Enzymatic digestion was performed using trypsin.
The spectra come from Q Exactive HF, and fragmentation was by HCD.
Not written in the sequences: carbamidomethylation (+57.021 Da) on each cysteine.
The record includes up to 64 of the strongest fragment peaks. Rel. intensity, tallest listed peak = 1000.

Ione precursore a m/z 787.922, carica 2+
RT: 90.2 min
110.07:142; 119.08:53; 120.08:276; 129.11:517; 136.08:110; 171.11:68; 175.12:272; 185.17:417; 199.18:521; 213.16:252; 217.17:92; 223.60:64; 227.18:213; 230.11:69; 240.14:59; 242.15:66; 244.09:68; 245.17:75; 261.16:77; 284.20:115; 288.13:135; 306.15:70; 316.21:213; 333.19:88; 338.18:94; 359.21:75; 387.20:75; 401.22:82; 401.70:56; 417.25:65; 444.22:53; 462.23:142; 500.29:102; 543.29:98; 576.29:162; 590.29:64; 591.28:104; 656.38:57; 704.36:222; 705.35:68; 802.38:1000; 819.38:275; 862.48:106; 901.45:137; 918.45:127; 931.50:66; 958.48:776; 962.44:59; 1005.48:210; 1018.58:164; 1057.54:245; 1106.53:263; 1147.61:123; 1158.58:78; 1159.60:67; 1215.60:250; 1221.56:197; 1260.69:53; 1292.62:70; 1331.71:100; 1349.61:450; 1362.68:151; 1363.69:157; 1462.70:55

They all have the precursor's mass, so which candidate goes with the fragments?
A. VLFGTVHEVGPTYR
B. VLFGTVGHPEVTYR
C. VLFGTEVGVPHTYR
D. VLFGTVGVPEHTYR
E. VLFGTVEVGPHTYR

Which one? D, VLFGTVGVPEHTYR. Number of matched b and y ions: 9 for A, 10 for B, 9 for C, 12 for D and 10 for E.

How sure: 0.99
Matched peaks:
110.07,imm(H)
120.08,imm(F)
136.08,imm(Y)
175.12,y1
185.17,a2
213.16,b2
261.16,internal-LF
288.13,internal-FGT-H2O
306.15,internal-FGT
338.18,y2
417.25,b4
500.29,b5-H2O
576.29,y4
656.38,b7-H2O
802.38,y6
901.45,y7
958.48,y8
1057.54,y9
1158.58,y10
1215.60,y11
1362.68,y12
1363.69,y12 13C